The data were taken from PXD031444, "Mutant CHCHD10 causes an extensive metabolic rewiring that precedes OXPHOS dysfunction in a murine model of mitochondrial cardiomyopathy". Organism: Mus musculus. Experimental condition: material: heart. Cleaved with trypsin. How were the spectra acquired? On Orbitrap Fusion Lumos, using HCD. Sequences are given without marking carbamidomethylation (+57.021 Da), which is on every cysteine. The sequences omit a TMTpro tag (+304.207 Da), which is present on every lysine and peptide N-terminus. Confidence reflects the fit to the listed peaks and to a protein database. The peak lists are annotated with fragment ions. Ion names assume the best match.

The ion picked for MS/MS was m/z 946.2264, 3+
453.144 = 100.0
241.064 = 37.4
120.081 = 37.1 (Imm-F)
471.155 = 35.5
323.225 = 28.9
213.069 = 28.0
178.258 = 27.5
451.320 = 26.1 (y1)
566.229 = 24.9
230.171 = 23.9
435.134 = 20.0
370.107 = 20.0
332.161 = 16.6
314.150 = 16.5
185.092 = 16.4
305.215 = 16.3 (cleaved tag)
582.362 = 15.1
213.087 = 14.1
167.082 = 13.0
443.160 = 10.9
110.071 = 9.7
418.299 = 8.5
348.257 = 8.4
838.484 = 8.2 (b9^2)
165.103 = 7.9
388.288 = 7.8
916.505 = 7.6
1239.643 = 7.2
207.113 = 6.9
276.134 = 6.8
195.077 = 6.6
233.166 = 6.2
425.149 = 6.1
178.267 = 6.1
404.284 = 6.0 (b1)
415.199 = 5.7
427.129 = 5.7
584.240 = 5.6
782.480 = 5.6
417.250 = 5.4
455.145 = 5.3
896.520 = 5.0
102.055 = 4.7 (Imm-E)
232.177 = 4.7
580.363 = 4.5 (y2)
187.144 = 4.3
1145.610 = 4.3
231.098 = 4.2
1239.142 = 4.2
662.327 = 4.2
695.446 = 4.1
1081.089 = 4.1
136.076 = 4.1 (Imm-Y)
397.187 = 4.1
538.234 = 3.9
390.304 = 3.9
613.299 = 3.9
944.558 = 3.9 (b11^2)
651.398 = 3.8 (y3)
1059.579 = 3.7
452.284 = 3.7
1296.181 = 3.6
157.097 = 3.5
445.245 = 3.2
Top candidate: VVDIYSKFDVINLAAEK (confidence 0.90)
Formula: C113[13C]21H217N23[15N]6O36 | Calculated mass: 2835.6568 Da | Explained intensity: 15% | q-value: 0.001 | Measured neutral mass: 2835.657 Da | Order not shown by the fragments: V2-D9, V10-I11, N12-A14